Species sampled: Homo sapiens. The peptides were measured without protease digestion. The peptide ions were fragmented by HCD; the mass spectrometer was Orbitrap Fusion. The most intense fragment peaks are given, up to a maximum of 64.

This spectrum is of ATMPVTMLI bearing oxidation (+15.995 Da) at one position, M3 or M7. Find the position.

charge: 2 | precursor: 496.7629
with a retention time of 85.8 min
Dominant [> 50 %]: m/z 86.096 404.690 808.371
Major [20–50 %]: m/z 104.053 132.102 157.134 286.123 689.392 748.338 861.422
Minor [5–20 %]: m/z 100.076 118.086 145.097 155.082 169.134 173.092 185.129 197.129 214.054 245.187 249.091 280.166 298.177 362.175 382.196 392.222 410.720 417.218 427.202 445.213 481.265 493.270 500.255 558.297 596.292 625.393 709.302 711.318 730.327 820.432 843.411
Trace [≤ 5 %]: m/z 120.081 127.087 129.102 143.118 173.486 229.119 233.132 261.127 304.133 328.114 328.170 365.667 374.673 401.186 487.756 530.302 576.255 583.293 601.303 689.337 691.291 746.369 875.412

The evidence from y4 at 493.270, b5 at 500.255 and y6 at 689.392 fits M7 and not M3. The residue carrying it is M7: ATMPVTM(ox)LI.

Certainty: 99%
Ion assignments:
- 132.102: y1 +I
- 245.187: y2 +L
- 392.222: y3 +M(ox)
- 493.270: y4 +T
- 689.392: y6 +PV
- 820.432: y7 +M
- 173.092: b2 +AT
- 304.133: b3 +M
- 401.186: b4 +P
- 500.255: b5 +V
- 601.303: b6 +T
- 748.338: b7 +M(ox)
- 861.422: b8 +L
- 625.393: y6-CH4SO
- 155.082: b2-H2O
- 286.123: b3-H2O
- 583.293: b6-H2O
- 730.327: b7-H2O
- 843.411: b8-H2O
- 145.097: a2
- 487.756: prec-H2O++
- 169.134: internal PV-CO
- 197.129: internal PV
- 233.132: internal M(ox)L-CO
- 249.091: internal TM(ox)
- 261.127: internal M(ox)L
- 280.166: internal PVT-H2O
- 298.177: internal PVT
- 328.170: internal MPV
- 362.175: internal TM(ox)L
- 445.213: internal PVTM(ox)
- 558.297: internal PVTM(ox)L
- 86.096: Imm-L/I
- 104.053: Imm-M